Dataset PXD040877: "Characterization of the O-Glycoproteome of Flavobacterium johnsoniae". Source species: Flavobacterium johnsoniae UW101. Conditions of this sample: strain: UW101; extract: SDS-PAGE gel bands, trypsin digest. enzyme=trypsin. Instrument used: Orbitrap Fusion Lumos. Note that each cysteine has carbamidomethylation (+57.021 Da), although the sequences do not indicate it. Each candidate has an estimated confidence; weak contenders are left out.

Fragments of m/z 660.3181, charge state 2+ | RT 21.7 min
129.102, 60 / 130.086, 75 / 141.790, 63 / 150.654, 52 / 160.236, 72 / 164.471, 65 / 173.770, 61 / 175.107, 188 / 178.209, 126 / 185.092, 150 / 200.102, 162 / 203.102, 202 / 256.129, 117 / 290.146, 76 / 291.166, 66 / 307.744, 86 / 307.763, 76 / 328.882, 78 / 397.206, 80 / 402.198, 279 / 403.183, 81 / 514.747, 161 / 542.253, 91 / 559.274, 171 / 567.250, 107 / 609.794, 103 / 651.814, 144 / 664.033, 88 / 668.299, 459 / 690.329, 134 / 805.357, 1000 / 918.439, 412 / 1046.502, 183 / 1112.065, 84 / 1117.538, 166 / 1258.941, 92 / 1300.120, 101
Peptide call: TTAQIHTNYRD (99%)
Modified residues: none | Formula: C55H86N18O20 | Monoisotopic mass: 1318.6266 Da | Precursor error: -3.7 ppm | Bonds covered: 8 of 10 | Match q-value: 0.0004 | From protein: Outer membrane protein beta-barrel domain-containing protein (Fjoh_1311, A5FKD0) | Position in protein: 254-264 | Neutral mass: 1318.622 Da
Annotated peaks:
129.102, 60 ? / 130.086, 75 ? / 141.790, 63 ? / 150.654, 52 ? / 160.236, 72 ? / 164.471, 65 ? / 173.770, 61 ? / 175.107, 188 a2 / 178.209, 126 ? / 185.092, 150 b2-H2O / 200.102, 162 int(AQ) / 203.102, 202 b2 / 256.129, 117 b3-H2O / 290.146, 76 y2 / 291.166, 66 ? / 307.744, 86 ? / 307.763, 76 ? / 328.882, 78 ? / 397.206, 80 ? / 402.198, 279 b4 / 403.183, 81 y6^2 / 514.747, 161 y8-H2O^2 / 542.253, 91 ? / 559.274, 171 y9^2 / 567.250, 107 y4 / 609.794, 103 y10^2 / 651.814, 144 prec-NH3^2 / 664.033, 88 ? / 668.299, 459 y5 / 690.329, 134 ? / 805.357, 1000 y6 / 918.439, 412 y7 / 1046.502, 183 y8 / 1112.065, 84 ? / 1117.538, 166 y9 / 1258.941, 92 ? / 1300.120, 101 ?